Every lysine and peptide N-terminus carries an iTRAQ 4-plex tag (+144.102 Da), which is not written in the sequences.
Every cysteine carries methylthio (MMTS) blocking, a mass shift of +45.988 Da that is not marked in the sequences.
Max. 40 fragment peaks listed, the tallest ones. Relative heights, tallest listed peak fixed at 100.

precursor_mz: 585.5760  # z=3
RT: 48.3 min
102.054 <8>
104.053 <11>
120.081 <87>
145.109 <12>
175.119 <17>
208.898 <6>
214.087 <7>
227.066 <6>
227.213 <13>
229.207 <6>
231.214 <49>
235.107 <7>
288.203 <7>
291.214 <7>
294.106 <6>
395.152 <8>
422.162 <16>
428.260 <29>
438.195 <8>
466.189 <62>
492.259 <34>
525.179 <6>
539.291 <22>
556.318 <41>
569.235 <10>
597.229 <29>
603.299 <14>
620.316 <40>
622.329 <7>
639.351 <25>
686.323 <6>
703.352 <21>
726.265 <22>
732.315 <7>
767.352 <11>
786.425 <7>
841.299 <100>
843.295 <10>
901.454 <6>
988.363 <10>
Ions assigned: 102.054 [E immonium], 104.053 [M immonium], 120.081 [F immonium], 145.109 [cleaved tag], 175.119 [y1], 288.203 [y2], 294.106 [b1], 395.152 [b2], 428.260 [y4-CH4SO], 438.195 [a3], 466.189 [b3], 492.259 [y4], 556.318 [y5-CH4SO], 569.235 [a4], 597.229 [b4], 620.316 [y5], 703.352 [y6-CH4SO], 726.265 [b5], 767.352 [y6], 841.299 [b6], 988.363 [b7]
Sequence: CTAMEDFM[+15.9949]QGM[+15.9949]LR, very strong, 99%
Precursor mass error: -1.5 ppm
Explained intensity: 72%
Protein: Bifunctional inhibitor/plant lipid transfer protein/seed storage helical domain-containing protein (A0A1D5UB33)
Species: Triticum aestivum
Order not shown by the fragments: G10-M11

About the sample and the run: Species listed for the study: Triticum aestivum and Triticum turgidum subsp. durum. Conditions of this sample: material: wholemeal flour (grain); extract: total extractable protein (50% 1-propanol, Tris-HCl, DTT), tryptic peptides; itraq mix: control cultivar (114, 116) and ATI-silenced line (115, 117). Proteins were digested with trypsin. Acquisition was done on Q Exactive HF.